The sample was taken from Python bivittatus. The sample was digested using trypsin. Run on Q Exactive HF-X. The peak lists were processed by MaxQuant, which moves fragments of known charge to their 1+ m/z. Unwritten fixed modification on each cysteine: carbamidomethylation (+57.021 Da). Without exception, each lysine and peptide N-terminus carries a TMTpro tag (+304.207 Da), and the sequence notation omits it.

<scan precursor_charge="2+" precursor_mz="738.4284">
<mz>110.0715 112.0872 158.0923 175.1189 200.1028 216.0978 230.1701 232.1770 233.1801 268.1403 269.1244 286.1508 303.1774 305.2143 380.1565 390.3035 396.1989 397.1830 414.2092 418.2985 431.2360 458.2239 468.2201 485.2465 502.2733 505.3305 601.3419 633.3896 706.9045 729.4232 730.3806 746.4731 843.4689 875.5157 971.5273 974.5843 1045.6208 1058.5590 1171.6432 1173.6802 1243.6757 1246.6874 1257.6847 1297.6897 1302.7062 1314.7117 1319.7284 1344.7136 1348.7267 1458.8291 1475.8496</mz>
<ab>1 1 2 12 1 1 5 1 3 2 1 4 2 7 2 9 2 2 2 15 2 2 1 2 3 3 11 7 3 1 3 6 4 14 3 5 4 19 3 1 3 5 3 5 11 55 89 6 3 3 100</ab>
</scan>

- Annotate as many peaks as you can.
  112.0872 = R-NH3 immonium, 158.0923 = y(1)-NH3, 175.1189 = y(1), 286.1508 = y(2)-NH3, 303.1774 = y(2), 305.2143 = whole tag, 390.3035 = a(1), 414.2092 = y(3)-NH3, 418.2985 = b(1), 431.2360 = y(3), 458.2239 = internal SQLE, 485.2465 = y(4)-NH3, 502.2733 = y(4), 505.3305 = b(2), 601.3419 = y(5), 633.3896 = b(3), 729.4232 = precursor-H2O++, 730.3806 = y(6), 746.4731 = b(4), 843.4689 = y(7), 875.5157 = b(5), 971.5273 = y(8), 974.5843 = b(6), 1045.6208 = b(7), 1058.5590 = y(9), 1173.6802 = b(8), 1475.8496 = precursor

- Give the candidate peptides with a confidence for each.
  1. ISQLEVAQQR - 0.99

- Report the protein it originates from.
  Moesin (MSN, A0A9F2WEY8), residues 417 to 426.

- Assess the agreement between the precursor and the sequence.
  theoretical_mz=738.4287; error=-0.4 ppm.

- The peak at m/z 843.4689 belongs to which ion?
  The ion y(7) accounts for m/z 843.4689: the last 7 residues (LEVAQQR), charge 1+.

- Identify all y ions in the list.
  y1, y2, y3, y4, y5, y6, y7, y8 and y9.